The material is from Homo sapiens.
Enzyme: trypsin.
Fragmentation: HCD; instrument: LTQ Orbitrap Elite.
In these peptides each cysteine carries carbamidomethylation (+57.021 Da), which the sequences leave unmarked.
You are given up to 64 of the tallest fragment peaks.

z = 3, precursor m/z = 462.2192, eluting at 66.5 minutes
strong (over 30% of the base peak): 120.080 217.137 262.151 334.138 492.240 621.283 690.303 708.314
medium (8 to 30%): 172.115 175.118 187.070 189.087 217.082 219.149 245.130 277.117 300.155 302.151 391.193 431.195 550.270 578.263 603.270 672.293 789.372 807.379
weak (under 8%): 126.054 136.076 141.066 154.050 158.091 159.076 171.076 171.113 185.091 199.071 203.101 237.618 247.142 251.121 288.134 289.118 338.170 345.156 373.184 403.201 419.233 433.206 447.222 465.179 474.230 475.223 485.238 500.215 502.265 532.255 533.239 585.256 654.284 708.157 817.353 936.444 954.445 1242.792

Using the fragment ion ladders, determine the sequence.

The precursor has m/z 462.2192 and charge 3+, which gives a neutral mass of 1383.636 Da.

y series read C-terminus first; origin at water plus a proton (19.018):
y1 175.118: +156.100 = R
y2 262.151: +87.033 = S
y3 391.193: +129.042 = E
y4 492.240: +101.047 = T
y5 621.283: +129.043 = E
y6 708.314: +87.031 = S
y7 807.379: +99.065 = V
y8 954.445: +147.066 = F
From the final y ion to the whole peptide (MH+): 430.20 = a gap, not read here

The b-ion series, read from the N-terminus, with a start of 1.007 (one proton):
b2 245.130: +244.123 = perhaps F + P, or L/I + M (order unknown)
b3 302.151: +57.021 = G
b4 431.195: +129.044 = E
b5 578.263: +147.068 = F

Together the steps give {244.123}GEFVSETESR, with each open stretch written as its mass.

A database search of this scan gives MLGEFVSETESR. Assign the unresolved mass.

244.123: ML, 244.125 by calculation
Total: 1383.634 Da calculated, 1383.636 Da from the precursor.

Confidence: secure, 99%
Matched peaks: 708.31 (y6) | 492.24 (y4) | 120.08 (immonium F) | 217.14 (a2) | 262.15 (y2) | 690.30 (y6-H2O) | 334.14 (internal-GEF) | 621.28 (y5) | 391.19 (y3) | 431.20 (b4) | 245.13 (b2) | 603.27 (y5-H2O) | 175.12 (y1) | 189.09 (internal-SE-CO) | 187.07 (internal-GE) | 217.08 (internal-SE) | 550.27 (a5) | 300.16 (internal-LGE) | 789.37 (y7-H2O) | 302.15 (b3) | 807.38 (y7) | 578.26 (b5) | 277.12 (internal-EF) | 219.15 (internal-FV-CO) | 474.23 (y4-H2O) | 447.22 (internal-LGEF) | 171.11 (internal-LG) | 159.08 (internal-GE-CO) | 403.20 (a4) | 433.21 (internal-GEFV) | 199.07 (internal-SE-H2O) | 533.24 (y9-H2O^2) | 936.44 (y8-H2O) | 373.18 (y3-H2O) | 237.62 (y4-H2O^2) | 247.14 (internal-FV) | 158.09 (y1-NH3) | 954.45 (y8)